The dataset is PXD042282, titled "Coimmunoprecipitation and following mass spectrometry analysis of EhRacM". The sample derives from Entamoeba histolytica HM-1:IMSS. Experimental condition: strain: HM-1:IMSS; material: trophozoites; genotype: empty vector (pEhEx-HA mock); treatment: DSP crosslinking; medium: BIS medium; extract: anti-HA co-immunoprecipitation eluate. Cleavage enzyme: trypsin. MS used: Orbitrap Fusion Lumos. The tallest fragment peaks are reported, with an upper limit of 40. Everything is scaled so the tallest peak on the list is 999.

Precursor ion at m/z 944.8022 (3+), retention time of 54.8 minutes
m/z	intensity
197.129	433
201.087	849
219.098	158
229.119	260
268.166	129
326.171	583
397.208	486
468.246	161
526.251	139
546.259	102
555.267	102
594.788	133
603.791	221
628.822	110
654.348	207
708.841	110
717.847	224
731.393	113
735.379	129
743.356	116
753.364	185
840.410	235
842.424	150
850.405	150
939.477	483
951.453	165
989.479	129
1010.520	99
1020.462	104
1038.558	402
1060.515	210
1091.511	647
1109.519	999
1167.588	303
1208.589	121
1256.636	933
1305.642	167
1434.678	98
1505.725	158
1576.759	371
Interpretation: LLDQHQDTSAPVEAAPVAEEKGEVVEA
Probability correct: 99%
Close rivals: none in contention
Molecular formula: C121H194N32O46
Calculated monoisotopic mass: 2831.3825 Da
Protein: Small ribosomal subunit protein eS1 (EHI_065270, C4M609)
Position in protein: 230-256
Precursor neutral mass: 2831.385 Da
Order not fixed by the main ion series: L1-Q6, S9-A10, P16-V17, K21-E23, E26-A27
Ion assignments: 219.098 -> y2, 731.393 -> y7, 989.479 -> y9, 1060.515 -> y10, 1256.636 -> y12, 628.822 -> y12++, 735.379 -> b6, 850.405 -> b7, 951.453 -> b8, 1109.519 -> b10, 555.267 -> b10++, 603.791 -> b11++, 1305.642 -> b12, 1434.678 -> b13, 717.847 -> b13++, 1505.725 -> b14, 753.364 -> b14++, 1576.759 -> b15, 1208.589 -> b23++, 201.087 -> y2-H2O, 842.424 -> y8-H2O, 1091.511 -> b10-H2O, 546.259 -> b10-H2O++, 594.788 -> b11-H2O++, 708.841 -> b13-H2O++, 197.129 -> internal PV, 229.119 -> internal LD, 268.166 -> internal APV, 326.171 -> internal PVE, 397.208 -> internal APVE, 468.246 -> internal PVEAA, 526.251 -> internal PVAEE, 654.348 -> internal PVAEEK